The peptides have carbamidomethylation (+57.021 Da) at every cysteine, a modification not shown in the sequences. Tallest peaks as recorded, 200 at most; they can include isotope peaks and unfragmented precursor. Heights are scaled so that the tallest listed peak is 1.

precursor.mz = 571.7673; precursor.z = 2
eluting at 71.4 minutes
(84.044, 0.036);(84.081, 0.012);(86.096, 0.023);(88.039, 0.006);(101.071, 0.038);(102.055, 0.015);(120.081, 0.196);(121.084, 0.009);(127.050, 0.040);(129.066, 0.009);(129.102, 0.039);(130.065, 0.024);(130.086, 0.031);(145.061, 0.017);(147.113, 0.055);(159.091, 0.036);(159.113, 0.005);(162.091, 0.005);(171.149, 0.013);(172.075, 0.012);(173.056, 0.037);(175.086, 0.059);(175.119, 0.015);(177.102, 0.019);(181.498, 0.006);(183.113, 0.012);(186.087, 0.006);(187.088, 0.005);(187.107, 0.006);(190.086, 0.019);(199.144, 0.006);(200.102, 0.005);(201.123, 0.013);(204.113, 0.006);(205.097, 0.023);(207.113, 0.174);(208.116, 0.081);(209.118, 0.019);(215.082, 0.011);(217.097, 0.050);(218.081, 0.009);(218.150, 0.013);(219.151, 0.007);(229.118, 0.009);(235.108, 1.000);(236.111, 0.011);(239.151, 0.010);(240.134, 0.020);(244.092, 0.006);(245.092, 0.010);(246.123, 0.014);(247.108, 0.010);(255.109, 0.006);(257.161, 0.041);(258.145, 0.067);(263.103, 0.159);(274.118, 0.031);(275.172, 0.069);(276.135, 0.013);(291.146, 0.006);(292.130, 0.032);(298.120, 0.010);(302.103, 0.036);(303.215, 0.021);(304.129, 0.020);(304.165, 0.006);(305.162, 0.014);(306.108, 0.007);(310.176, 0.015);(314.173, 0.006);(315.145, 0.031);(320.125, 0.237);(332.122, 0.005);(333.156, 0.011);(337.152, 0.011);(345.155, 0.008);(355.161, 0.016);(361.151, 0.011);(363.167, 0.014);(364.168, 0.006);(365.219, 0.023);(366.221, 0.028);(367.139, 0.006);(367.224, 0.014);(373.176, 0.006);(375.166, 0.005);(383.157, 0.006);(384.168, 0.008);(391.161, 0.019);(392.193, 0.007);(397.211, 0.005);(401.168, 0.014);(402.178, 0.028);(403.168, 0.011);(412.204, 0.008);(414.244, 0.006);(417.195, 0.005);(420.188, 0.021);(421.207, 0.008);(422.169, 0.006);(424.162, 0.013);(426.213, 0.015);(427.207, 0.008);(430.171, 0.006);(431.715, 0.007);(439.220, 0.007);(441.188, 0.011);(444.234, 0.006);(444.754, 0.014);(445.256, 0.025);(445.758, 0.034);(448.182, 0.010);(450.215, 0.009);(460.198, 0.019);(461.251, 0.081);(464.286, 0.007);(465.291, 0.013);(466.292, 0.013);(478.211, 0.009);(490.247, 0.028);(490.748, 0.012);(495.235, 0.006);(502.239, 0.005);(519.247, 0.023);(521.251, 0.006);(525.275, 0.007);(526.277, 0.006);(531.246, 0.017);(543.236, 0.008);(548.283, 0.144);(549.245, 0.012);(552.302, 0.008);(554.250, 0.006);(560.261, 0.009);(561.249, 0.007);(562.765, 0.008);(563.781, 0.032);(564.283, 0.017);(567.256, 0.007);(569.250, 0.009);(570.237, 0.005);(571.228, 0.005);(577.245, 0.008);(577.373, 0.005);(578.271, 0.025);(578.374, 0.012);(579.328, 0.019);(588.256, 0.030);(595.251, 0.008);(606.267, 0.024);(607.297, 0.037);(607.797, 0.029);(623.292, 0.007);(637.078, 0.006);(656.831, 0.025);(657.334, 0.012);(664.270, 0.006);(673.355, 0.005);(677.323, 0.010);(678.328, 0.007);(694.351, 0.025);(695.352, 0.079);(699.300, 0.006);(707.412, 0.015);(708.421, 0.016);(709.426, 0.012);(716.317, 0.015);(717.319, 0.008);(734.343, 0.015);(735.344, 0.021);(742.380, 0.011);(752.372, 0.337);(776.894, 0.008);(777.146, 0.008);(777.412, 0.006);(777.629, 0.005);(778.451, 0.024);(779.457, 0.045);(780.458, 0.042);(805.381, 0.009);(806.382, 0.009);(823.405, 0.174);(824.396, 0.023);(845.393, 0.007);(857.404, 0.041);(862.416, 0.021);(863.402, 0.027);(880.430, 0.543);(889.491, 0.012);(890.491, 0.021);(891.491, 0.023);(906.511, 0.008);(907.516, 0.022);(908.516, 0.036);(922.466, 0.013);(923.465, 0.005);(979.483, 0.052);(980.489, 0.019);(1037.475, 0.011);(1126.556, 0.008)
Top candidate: DFGAGFSWQK
Confidence: 99%
PTMs: none
Calculated monoisotopic mass: 1141.5193 Da
Precursor mass error: +0.7 ppm
Intensity explained: 62%
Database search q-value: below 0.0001
Measured neutral mass: 1141.520 Da
Marked peaks:
ion	m/z
y1	147.11
y2	275.17
y3	461.25
y4	548.28
y5	695.35
y6	752.37
y7	823.41
y7^2	412.20
y8	880.43
b2	263.10
b3	320.13
b4	391.16
b5	448.18
b6	595.25
y1-H2O	129.10
y1-NH3	130.09
y2-H2O	257.16
y2-NH3	258.15
y6-NH3	735.34
y7-NH3	806.38
y8-H2O	862.42
y8-NH3	863.40
y8-H2O^2	431.72
b2-H2O	245.09
b5-H2O	430.17
b6-H2O	577.25
b7-H2O	664.27
a1	88.04
a2	235.11
a3	292.13
a5	420.19
a6	567.26
p-H2O^2	562.77
int GA	129.07
int FG-CO	177.10
int GAG	186.09
int FG	205.10
int SW-CO	246.12
int SW	274.12
int FGA	276.14
int WQ	315.15
int FGAG	333.16
int SWQ-H2O	384.17
int SWQ	402.18
int GFSW	478.21
int FSWQ	549.25
imm. Q-NH3	84.04
imm. K-NH3	84.08
imm. Q	101.07
imm. F	120.08
imm. W	159.09
imm. F 13C	121.08
a2 13C	236.11
Further peaks fit a co-eluting peptide: SFQAELVFAK [z=2] - y2 218.15, b3 363.17, y3 365.22, y4 464.29, y5 577.37, b8 922.47

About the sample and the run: The sample analysed here came from Lathyrus oleraceus. The sample: material: chloroplast membrane fraction; extract: sucrose gradient membrane fraction, in-gel tryptic digest. The enzyme used for digestion was trypsin. Spectra from Orbitrap Eclipse.